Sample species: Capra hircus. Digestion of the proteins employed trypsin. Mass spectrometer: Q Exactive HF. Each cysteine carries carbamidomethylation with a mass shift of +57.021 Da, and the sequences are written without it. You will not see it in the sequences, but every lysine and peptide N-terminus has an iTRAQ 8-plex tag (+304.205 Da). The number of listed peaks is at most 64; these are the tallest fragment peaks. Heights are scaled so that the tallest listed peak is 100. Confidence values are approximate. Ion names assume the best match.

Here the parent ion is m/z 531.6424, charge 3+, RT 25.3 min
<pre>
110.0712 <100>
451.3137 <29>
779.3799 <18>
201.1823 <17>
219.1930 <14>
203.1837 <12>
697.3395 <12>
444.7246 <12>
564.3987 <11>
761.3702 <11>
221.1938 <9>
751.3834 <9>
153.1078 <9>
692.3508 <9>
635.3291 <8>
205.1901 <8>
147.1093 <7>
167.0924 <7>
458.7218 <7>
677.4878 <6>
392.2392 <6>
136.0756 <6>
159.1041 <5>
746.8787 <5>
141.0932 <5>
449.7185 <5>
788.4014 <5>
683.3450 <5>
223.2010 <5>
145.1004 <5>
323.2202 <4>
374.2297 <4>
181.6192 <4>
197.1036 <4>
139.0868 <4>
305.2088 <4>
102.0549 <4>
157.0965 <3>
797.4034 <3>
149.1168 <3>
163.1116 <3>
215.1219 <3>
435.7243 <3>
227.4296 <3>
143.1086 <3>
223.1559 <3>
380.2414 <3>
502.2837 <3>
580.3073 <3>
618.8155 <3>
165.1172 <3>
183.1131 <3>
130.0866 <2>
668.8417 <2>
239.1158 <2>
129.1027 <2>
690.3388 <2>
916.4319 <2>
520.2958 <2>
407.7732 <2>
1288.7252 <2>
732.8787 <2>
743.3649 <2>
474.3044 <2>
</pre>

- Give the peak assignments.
  451.3137: y1
564.3987: y2
677.4878: y3
407.7732: y4++
392.2392: b1
520.2958: b2
635.3291: b3
692.3508: b4
779.3799: b5
916.4319: b6
458.7218: b6++
502.2837: b2-H2O
761.3702: b5-H2O
449.7185: b6-H2O++
751.3834: a5
110.0712: immonium H
305.2088: whole tag

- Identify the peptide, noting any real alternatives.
  SQDGSHLLK (0.99)

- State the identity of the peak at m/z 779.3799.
  Ion b5 is the peak at m/z 779.3799: the first 5 residues (SQDGS), charge 1+.

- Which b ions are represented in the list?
  b1, b2, b3, b4, b5 and b6.